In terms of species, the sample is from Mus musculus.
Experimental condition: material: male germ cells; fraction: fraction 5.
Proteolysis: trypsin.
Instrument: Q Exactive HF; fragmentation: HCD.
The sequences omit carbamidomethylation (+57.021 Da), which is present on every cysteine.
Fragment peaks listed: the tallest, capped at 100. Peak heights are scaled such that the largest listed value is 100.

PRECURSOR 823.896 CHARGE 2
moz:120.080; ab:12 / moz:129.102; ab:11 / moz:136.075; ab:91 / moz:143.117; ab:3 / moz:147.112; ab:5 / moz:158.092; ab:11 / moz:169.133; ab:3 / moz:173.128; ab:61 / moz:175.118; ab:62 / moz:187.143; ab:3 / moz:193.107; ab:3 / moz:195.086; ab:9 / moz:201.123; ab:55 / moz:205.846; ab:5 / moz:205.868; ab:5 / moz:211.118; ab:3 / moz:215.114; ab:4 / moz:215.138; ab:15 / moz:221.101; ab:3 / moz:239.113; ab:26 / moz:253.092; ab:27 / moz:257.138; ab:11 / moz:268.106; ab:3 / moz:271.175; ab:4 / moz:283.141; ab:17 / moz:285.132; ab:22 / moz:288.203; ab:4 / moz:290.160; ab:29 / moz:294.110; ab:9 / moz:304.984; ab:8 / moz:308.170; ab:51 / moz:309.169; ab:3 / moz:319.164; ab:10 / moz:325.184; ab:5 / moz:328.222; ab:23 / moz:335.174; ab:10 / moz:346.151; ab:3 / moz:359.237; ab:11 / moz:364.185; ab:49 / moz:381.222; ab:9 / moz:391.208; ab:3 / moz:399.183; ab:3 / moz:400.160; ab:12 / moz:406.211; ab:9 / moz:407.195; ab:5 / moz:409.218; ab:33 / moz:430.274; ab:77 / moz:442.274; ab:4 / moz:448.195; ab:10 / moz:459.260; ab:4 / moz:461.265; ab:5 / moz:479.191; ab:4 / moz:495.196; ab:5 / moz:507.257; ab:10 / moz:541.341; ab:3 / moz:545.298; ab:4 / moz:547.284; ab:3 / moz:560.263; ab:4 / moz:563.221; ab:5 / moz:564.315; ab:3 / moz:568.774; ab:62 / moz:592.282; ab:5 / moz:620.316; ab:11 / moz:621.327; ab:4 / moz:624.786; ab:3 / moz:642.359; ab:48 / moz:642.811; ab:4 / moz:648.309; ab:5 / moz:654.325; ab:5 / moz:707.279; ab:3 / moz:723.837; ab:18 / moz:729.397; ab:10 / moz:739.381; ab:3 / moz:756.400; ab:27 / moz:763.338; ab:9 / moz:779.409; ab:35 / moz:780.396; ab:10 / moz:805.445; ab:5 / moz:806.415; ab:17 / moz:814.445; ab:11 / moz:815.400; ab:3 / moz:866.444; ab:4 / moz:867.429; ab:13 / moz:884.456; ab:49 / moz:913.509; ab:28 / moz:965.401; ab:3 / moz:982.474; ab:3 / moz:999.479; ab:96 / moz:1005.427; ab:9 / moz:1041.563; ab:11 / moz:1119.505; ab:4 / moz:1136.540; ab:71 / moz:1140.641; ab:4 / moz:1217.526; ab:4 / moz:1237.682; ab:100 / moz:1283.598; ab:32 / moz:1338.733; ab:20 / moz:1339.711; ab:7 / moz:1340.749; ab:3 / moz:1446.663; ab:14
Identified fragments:
* 999.479 = y9
* 136.075 = immonium Y
* 430.274 = y4
* 1136.540 = y10
* 175.118 = y1
* 568.774 = y10 2+
* 173.128 = a2
* 201.123 = b2
* 884.456 = y8
* 364.185 = b3
* 642.359 = y6
* 1283.598 = y11
* 253.092 = internal-HD
* 756.400 = y7
* 285.132 = internal-FH
* 723.837 = y12 2+
* 1446.663 = y12
* 867.429 = y8-NH3
* 400.160 = internal-FHD
* 120.080 = immonium F
* 158.092 = y1-NH3
* 257.138 = internal-FH-CO
* 620.316 = a5
* 359.237 = y3
* 448.195 = internal-YFH
* 1005.427 = b8
* 763.338 = b6
* 648.309 = b5
* 563.221 = internal-YFHD
* 495.196 = internal-HDQN
* 288.203 = y2
* 560.263 = y10-NH3 2+
* 271.175 = y2-NH3
* 545.298 = y5
* 1217.526 = b10
* 866.444 = y8-H2O
* 1119.505 = y10-NH3
* 739.381 = y7-NH3
Best hit: SIYFHDQNPDAALR (confidence 99%)
PTMs: none
Elemental formula: C73H107N21O23
Monoisotopic mass: 1645.7849 Da
Bond coverage: 12 of 13
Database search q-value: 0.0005
Taxon: Mus musculus
Observed mass: 1645.777 Da
Residues the ladder does not order: S1-I2